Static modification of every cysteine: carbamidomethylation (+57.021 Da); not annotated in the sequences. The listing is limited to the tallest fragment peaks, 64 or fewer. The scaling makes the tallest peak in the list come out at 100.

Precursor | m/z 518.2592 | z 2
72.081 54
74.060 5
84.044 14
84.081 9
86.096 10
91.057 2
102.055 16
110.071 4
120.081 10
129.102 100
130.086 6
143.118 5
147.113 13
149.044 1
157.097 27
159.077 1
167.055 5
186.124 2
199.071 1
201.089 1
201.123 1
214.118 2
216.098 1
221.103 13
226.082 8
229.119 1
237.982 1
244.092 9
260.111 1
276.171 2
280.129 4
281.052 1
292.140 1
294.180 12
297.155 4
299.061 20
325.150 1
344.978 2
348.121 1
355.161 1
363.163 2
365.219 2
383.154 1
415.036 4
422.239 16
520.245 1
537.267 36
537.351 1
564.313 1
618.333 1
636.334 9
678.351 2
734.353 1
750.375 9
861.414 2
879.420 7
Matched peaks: y1 = 147.113, y2 = 294.180, y3 = 365.219, y4 = 422.239, y5 = 537.267, y6 = 636.334, y7 = 750.375, y8 = 879.420, b2 = 157.097, y1-NH3 = 130.086, y2-H2O = 276.171, y8-H2O = 861.414, b4-NH3 = 383.154, a2 = 129.102, NV-CO internal = 186.124, VE-CO internal = 201.123, NV internal = 214.118, EN-CO internal = 216.098, EN-H2O internal = 226.082, VE internal = 229.119, EN internal = 244.092, Imm-V = 72.081, Imm-E-H2O = 84.044, Imm-K-NH3 = 84.081, Imm-E = 102.055, Imm-F = 120.081
Candidate: GVENVN(+0.98)GAFK (99%)
Monoisotopic mass: 1034.5033 Da
Intensity explained: 79%
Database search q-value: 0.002
Protein match: Large ribosomal subunit protein bL25 (rplY, A0A086RRN4)
Residues: 32-41
Measured neutral mass: 1034.504 Da
Residues whose order the peaks leave open: G1-V2

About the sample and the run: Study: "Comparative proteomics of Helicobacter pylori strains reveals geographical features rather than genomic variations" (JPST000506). Sample details: organism: Helicobacter pylori. Digestion: trypsin.